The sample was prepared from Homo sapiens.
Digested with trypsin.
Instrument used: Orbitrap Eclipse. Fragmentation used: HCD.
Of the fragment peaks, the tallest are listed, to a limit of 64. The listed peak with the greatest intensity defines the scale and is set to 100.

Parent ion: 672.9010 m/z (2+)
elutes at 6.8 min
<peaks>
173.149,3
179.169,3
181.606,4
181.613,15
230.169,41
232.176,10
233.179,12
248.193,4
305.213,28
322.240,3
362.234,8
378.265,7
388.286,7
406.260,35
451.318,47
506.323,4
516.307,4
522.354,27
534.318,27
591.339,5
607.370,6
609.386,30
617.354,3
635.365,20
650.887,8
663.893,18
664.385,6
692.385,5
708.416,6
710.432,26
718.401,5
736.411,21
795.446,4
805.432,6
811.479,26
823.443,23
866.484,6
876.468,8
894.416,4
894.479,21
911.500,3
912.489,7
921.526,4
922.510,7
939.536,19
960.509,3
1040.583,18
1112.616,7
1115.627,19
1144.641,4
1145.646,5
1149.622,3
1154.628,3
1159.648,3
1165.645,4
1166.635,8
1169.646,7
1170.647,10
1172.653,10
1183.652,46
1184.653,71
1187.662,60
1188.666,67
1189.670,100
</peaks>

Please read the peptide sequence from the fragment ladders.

A precursor at m/z 672.9010 with charge 2+ means a neutral mass of 1343.787 Da.

y-ion series, C-terminus onward, starting at 19.018 (water plus a proton):
y1 451.318: +432.300 = K(+304.21)
y2 522.354: +71.036 = A
y3 609.386: +87.032 = S
y4 710.432: +101.046 = T
y5 811.479: +101.047 = T
y6 939.536: +128.057 = Q
Last y ion to MH+: 405.26 = T with the terminal +304.21

b-ion ladder, read starting at the N-terminus, from a single proton (1.007):
b1 406.260: +405.253 = T with the terminal +304.21
b2 534.318: +128.058 = Q
b3 635.365: +101.047 = T
b4 736.411: +101.046 = T
b5 823.443: +87.032 = S
b6 894.479: +71.036 = A
Delta mass, final b ion to full peptide (MH+ minus water): 432.31 = K(+304.21)

Peptide: [TMTpro]-TQTTSAK[TMTpro] | calculated mass: 1343.791 Da.

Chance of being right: 99%
Fragment ions: tag ion (305.213), a1 (378.265), b1 (406.260), y1 (451.318), a2 (506.323), b2-H2O (516.307), y2 (522.354), b2 (534.318), a3 (607.370), y3 (609.386), b3-H2O (617.354), b3 (635.365), parent-H2O^2 (663.893), parent-NH3^2 (664.385), a4 (708.416), y4 (710.432), b4-H2O (718.401), b4 (736.411), a5 (795.446), b5-H2O (805.432), y5 (811.479), b5 (823.443), a6 (866.484), b6-H2O (876.468), b6 (894.479), y6-H2O (921.526), y6-NH3 (922.510), y6 (939.536)